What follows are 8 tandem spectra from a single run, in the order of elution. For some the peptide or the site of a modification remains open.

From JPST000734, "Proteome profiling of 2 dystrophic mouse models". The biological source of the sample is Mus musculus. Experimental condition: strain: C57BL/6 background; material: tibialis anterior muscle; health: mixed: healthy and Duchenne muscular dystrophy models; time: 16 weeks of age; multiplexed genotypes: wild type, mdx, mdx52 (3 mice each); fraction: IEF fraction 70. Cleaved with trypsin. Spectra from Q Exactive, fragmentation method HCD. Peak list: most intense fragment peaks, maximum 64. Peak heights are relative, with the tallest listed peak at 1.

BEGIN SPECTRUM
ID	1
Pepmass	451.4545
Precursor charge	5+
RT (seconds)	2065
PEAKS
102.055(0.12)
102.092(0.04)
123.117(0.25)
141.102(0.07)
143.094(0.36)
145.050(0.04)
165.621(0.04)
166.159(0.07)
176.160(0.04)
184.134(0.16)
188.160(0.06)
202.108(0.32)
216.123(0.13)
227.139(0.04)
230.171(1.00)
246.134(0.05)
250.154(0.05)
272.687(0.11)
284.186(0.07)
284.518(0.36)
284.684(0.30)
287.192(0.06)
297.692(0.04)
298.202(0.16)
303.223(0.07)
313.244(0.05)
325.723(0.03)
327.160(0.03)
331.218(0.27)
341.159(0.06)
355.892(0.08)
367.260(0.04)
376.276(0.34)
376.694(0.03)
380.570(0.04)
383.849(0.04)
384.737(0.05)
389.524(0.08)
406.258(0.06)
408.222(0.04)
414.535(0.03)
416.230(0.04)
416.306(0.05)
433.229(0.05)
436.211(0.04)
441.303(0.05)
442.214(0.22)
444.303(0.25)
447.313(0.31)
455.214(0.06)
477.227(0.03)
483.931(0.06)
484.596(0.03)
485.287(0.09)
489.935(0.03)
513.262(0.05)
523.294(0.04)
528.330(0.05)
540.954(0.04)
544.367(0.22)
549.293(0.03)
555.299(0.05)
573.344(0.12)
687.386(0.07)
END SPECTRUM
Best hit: (tmt)-TLENVEVNGEK(tmt)PAK(tmt) + a calcium ion in place of two protons (+37.947 Da) (site open)
Confidence: 0.90
Other possibilities: none
Ion assignments: 376.276 -> y1, 447.313 -> y2, 544.367 -> y3, 272.687 -> y3²⁺, 489.935 -> y9³⁺, 331.218 -> b1, 444.303 -> b2, 573.344 -> b3, 687.386 -> b4, 303.223 -> a1, 416.306 -> a2, 102.055 -> imm(E), 230.171 -> cleaved tag

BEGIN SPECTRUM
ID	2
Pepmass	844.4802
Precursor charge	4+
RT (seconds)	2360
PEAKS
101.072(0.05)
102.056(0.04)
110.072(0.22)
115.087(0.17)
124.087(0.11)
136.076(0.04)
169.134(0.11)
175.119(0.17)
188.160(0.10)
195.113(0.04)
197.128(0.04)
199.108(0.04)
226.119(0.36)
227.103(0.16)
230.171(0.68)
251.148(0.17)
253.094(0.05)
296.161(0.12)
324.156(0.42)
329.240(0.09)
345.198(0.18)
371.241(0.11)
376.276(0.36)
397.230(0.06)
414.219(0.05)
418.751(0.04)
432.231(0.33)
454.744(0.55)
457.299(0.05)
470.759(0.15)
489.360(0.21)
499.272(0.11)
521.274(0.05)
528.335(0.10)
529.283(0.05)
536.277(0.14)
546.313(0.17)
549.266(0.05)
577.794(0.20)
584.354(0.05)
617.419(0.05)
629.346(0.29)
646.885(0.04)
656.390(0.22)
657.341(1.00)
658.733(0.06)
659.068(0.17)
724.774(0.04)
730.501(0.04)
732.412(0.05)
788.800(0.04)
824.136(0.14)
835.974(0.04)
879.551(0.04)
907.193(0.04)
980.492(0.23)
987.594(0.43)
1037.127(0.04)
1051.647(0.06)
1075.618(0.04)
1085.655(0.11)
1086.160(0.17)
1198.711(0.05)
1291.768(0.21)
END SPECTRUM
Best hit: (tmt)-DSPQPPEPQPVPEK(tmt)VPE(me)PK(tmt)PEPVR
Confidence: 0.80
Other possibilities: another sequence or form - 0.20
Ion assignments: 175.119 -> y1, 371.241 -> y3, 1051.647 -> y7, 1291.768 -> y9, 987.594 -> y13²⁺, 658.733 -> y13³⁺, 1037.127 -> y14²⁺, 1085.655 -> y15²⁺, 345.198 -> b1, 432.231 -> b2, 529.283 -> b3, 657.341 -> b4, 980.492 -> b7, 414.219 -> b2-H2O, 629.346 -> a4, 324.156 -> internal-PPE, 549.266 -> internal-PQPPE, 879.551 -> internal-PVPEK(tmt)V, 101.072 -> imm(Q), 102.056 -> imm(E), 230.171 -> cleaved tag, 1086.160 -> y15²⁺ 13C

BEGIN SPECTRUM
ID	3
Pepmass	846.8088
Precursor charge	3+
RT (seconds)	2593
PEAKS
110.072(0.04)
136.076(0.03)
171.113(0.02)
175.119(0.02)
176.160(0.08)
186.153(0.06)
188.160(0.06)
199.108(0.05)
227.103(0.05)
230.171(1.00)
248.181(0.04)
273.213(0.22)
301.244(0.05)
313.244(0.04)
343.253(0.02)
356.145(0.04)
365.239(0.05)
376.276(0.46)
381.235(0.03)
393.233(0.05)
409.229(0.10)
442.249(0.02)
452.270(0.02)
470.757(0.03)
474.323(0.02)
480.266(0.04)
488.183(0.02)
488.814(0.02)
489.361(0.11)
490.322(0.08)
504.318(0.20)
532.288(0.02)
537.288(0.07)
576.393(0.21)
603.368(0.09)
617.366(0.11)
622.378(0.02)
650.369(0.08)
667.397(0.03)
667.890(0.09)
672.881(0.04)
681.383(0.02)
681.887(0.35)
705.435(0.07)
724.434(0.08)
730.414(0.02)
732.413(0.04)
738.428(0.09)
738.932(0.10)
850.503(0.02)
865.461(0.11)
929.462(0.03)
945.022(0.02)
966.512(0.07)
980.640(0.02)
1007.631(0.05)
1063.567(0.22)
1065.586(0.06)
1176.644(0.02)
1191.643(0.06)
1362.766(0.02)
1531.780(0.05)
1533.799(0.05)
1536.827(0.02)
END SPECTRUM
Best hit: no reliable match

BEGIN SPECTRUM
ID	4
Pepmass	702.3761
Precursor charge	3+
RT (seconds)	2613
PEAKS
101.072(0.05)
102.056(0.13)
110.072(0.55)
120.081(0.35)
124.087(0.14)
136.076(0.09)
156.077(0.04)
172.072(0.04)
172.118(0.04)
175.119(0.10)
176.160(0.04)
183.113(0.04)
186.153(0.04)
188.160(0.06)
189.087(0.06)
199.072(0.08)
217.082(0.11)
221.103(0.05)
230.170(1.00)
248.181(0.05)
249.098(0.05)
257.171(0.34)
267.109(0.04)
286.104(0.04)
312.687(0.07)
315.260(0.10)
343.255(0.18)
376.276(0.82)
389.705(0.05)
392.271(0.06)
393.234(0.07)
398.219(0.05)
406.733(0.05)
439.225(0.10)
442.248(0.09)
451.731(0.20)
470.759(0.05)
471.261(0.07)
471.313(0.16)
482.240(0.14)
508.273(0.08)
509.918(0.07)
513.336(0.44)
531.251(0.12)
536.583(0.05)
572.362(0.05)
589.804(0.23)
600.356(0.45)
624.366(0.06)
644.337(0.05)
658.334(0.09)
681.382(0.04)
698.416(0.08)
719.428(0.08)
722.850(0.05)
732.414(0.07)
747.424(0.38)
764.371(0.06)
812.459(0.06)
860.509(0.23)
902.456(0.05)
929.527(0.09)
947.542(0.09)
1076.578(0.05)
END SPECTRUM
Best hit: (tmt)-IQEFLSESENGQHK(tmt) isolated at M+1
Confidence: 0.99
Other possibilities: none
Calculated monoisotopic mass: 2103.1002 Da; Explained intensity: 70%; Order not shown by the fragments: S8-E9, G11-Q12
Ion assignments: 376.276 -> y1, 513.336 -> y2, 257.171 -> y2²⁺, 698.416 -> y4, 812.459 -> y5, 406.733 -> y5²⁺, 343.255 -> b1, 471.313 -> b2, 600.356 -> b3, 747.424 -> b4, 860.509 -> b5, 947.542 -> b6, 1076.578 -> b7, 624.366 -> y3-NH3, 312.687 -> y3-NH3²⁺, 398.219 -> y5-NH3²⁺, 929.527 -> b6-H2O, 315.260 -> a1, 572.362 -> a3, 719.428 -> a4, 172.072 -> internal-NG, 189.087 -> internal-SE-CO, 199.072 -> internal-SE-H2O, 217.082 -> internal-SE, 101.072 -> imm(Q), 102.056 -> imm(E), 110.072 -> imm(H), 120.081 -> imm(F), 230.170 -> cleaved tag

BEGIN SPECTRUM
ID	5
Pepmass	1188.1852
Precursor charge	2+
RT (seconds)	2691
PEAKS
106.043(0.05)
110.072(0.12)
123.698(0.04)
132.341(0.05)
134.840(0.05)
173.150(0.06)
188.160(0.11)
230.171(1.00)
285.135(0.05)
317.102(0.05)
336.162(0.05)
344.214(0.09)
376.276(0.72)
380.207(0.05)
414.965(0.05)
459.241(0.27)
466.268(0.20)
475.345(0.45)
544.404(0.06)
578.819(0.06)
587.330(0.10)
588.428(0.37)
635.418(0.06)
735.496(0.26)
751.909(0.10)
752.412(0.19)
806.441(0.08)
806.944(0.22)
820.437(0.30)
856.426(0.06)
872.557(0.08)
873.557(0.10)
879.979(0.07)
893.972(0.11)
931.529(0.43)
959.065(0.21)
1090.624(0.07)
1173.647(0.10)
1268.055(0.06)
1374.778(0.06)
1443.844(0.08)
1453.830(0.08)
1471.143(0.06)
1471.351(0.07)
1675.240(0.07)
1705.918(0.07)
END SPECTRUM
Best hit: (tmt)-NDK(tmt)DIELSEHFLVK(tmt) isolated at M+1
Confidence: 0.99
Other possibilities: none
Calculated monoisotopic mass: 2373.3512 Da; Explained intensity: 68%; Order not shown by the fragments: K3-D4, I5-E6, L7-E9
Ion assignments: 376.276 -> y1, 475.345 -> y2, 588.428 -> y3, 735.496 -> y4, 872.557 -> y5, 1443.844 -> y10, 344.214 -> b1, 459.241 -> b2, 931.529 -> b4, 1173.647 -> b6, 751.909 -> b9²⁺, 820.437 -> b10²⁺, 893.972 -> b11²⁺, 285.135 -> internal-HF, 110.072 -> imm(H), 230.171 -> cleaved tag, 752.412 -> b9²⁺ 13C, 873.557 -> y5 13C

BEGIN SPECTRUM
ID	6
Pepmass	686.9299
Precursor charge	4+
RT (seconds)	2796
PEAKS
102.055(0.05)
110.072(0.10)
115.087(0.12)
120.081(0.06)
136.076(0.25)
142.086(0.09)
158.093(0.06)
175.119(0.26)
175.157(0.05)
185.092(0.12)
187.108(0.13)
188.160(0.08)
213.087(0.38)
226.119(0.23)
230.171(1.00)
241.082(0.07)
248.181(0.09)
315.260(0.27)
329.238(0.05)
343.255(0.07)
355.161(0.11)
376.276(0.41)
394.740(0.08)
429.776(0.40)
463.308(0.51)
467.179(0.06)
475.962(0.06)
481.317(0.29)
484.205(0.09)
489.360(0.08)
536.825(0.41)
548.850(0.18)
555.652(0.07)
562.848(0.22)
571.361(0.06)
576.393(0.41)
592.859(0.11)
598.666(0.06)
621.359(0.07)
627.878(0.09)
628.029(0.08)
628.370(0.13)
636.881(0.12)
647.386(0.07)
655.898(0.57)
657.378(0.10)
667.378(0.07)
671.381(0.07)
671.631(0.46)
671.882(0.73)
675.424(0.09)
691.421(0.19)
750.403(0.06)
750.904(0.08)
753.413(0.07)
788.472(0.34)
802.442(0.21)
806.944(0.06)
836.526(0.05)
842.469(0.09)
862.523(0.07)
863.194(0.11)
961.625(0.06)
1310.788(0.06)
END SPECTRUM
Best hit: (tmt)-VK(tmt)GDVDVTVPK(tmt)LEGELK(tmt) isolated at M+2
Confidence: 0.85
Other possibilities: another sequence or form - 0.15
Calculated monoisotopic mass: 2741.6714 Da; Explained intensity: 25%; Order not shown by the fragments: K2-D4, V5-D6, V7-T8, V9-E13, G14-E15
Ion assignments: 376.276 -> y1, 489.360 -> y2, 675.424 -> y4, 329.238 -> b1, 429.776 -> b4²⁺, 536.825 -> b6²⁺, 636.881 -> b8²⁺, 627.878 -> b8-H2O²⁺, 628.370 -> b8-NH3²⁺, 102.055 -> imm(E), 230.171 -> cleaved tag

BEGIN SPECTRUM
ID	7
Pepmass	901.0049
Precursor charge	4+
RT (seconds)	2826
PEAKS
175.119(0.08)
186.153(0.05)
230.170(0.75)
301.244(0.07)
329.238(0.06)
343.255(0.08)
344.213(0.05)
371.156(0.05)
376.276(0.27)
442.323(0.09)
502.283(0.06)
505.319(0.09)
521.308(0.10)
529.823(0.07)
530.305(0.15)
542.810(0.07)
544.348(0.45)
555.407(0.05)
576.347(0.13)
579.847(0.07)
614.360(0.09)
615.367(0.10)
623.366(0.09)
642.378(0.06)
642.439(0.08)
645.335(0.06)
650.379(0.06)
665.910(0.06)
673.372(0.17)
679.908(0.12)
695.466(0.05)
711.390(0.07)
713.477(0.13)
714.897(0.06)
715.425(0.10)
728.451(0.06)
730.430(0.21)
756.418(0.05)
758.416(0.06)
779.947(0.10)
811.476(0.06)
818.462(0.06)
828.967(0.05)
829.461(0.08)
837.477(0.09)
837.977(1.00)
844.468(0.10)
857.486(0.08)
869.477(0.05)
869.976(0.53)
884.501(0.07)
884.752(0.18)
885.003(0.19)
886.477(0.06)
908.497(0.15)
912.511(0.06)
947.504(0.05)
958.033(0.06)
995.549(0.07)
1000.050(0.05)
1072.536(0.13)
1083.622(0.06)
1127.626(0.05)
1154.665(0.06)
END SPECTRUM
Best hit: (tmt)-LSQDK(tmt)QSLAEEQVTAFVN(deam)K(tmt)PSM(ox)SK(tmt) isolated at M+2
Confidence: 0.80
Other possibilities: (tmt)-LSQDK(tmt)QSLAEEQVTAFVNK(tmt)PSM(ox)SK(tmt) isolated at M+3 - 0.05
The extra dalton could be deamidation or an isotope peak.
Ion assignments (best match): 376.276 -> y1, 576.347 -> y6²⁺, 343.255 -> b1, 673.372 -> b4, 579.847 -> b6²⁺, 623.366 -> b7²⁺, 679.908 -> b8²⁺, 715.425 -> b9²⁺, 779.947 -> b10²⁺, 844.468 -> b11²⁺, 908.497 -> b12²⁺, 958.033 -> b13²⁺, 730.430 -> y5-CH4SO, 544.348 -> y6-CH4SO²⁺, 614.360 -> b7-H2O²⁺, 1000.050 -> b14-NH3²⁺, 884.501 -> p-CH4SO⁴⁺, 230.170 -> cleaved tag, 884.752 -> p-CH4SO⁴⁺ 13C, 885.003 -> p-CH4SO⁴⁺ 13C2

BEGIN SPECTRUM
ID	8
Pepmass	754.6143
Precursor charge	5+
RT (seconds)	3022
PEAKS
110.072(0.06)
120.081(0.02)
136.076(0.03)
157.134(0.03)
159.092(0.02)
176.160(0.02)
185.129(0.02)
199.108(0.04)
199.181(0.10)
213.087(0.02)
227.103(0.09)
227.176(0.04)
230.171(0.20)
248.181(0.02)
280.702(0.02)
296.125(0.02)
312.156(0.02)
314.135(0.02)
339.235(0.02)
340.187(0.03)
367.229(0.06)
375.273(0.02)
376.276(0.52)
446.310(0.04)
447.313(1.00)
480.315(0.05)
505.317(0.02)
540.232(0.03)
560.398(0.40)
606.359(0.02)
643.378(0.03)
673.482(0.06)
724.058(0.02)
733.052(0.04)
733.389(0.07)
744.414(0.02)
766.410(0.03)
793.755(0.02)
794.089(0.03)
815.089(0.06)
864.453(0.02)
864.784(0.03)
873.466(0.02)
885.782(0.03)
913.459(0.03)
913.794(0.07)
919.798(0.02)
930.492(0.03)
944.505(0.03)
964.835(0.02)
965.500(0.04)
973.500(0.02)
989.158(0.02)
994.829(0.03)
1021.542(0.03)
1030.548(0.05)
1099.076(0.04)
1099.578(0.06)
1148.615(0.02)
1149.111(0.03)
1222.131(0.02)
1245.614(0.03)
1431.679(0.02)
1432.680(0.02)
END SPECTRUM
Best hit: (tmt)-HLYTEAWDADK(tmt)ASIHVM(ox)PDTPEILLAK(tmt) isolated at M+1
Confidence: 0.95
Other possibilities: none
Calculated monoisotopic mass: 3767.0213 Da; Explained intensity: 88%; Order not shown by the fragments: T4-E5, W7-D8, A9-D10, K11-A12, S13-I14, P18-D19, T20-E22
Ion assignments: 376.276 -> y1, 447.313 -> y2, 560.398 -> y3, 280.702 -> y3²⁺, 673.482 -> y4, 367.229 -> b1, 480.315 -> b2, 643.378 -> b3, 873.466 -> b5, 944.505 -> b6, 1245.614 -> b8, 1431.679 -> b10, 930.492 -> b12²⁺, 1030.548 -> b14²⁺, 1099.076 -> b15²⁺, 733.052 -> b15³⁺, 1148.615 -> b16²⁺, 1222.131 -> b17²⁺, 815.089 -> b17³⁺, 885.782 -> b19³⁺, 994.829 -> b22³⁺, 606.359 -> y9-NH3²⁺, 965.500 -> b13-NH3²⁺, 1021.542 -> b14-H2O²⁺, 339.235 -> a1, 157.134 -> internal-LA-CO, 185.129 -> internal-LA, 199.108 -> internal-TP, 199.181 -> internal-IL-CO, 213.087 -> internal-PD, 227.103 -> internal-PE, 227.176 -> internal-IL, 296.125 -> internal-PDT-H2O, 314.135 -> internal-PDT, 340.187 -> internal-PEI, 540.232 -> internal-PDTPE, 110.072 -> imm(H), 136.076 -> imm(Y), 159.092 -> imm(W), 230.171 -> cleaved tag, 733.389 -> b15³⁺ 13C, 1099.578 -> b15²⁺ 13C, 1149.111 -> b16²⁺ 13C, 1432.680 -> b10 13C